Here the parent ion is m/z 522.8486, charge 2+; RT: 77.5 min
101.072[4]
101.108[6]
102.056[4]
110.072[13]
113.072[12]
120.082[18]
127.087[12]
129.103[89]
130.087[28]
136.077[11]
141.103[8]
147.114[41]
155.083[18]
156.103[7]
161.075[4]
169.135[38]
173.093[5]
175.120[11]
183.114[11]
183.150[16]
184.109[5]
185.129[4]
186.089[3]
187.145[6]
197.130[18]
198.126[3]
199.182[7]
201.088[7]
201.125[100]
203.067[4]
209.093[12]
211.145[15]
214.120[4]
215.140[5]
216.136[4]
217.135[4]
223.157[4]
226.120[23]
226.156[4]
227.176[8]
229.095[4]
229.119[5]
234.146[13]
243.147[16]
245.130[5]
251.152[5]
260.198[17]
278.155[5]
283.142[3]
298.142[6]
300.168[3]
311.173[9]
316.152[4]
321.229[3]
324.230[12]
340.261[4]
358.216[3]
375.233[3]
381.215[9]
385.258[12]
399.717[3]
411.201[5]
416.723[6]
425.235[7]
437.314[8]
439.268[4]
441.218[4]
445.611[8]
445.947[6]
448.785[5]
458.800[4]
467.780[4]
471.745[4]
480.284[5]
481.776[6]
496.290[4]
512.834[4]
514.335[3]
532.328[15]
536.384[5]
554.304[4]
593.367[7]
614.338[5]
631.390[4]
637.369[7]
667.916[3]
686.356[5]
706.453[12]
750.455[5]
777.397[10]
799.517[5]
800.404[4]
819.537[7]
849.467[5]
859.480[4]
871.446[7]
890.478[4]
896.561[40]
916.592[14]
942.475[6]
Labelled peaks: y1 147.11 | y2 234.15 | y3 381.22 | y4 480.28 | y5 593.37 | y6 706.45 | y7 819.54 | y8 916.59 | y8 2+ 458.80 | b2 226.16 | y1-H2O 129.10 | y1-NH3 130.09 | y2-H2O 216.14 | b3-H2O 321.23 | b6-NH3 2+ 324.23 | a1 101.11 | parent-NH3 2+ 514.34 | Imm-F 120.08
Possible peptides:
1. KPLILVFSK (prob. 99%)
PTMs: none
Elemental formula: C52H89N11O11
Theoretical neutral mass: 1043.6743 Da
Precursor mass error: +8.0 ppm
Intensity explained: 28%
Cleavages seen: 8 of 8
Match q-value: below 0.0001
Protein match: 2-oxoglutarate dehydrogenase, mitochondrial (KGD1, A0A1D8PJ26)
Location: 830-838
Organism: Candida albicans
Precursor neutral mass: 1043.683 Da
Order not fixed by the main ion series: none

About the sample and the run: Sample species: Candida albicans. Conditions of this sample: material: isolated mitochondria; extract: FASP trypsin digest. Proteolysis was carried out with trypsin. Instrument: LTQ Orbitrap Elite (fragmentation by HCD).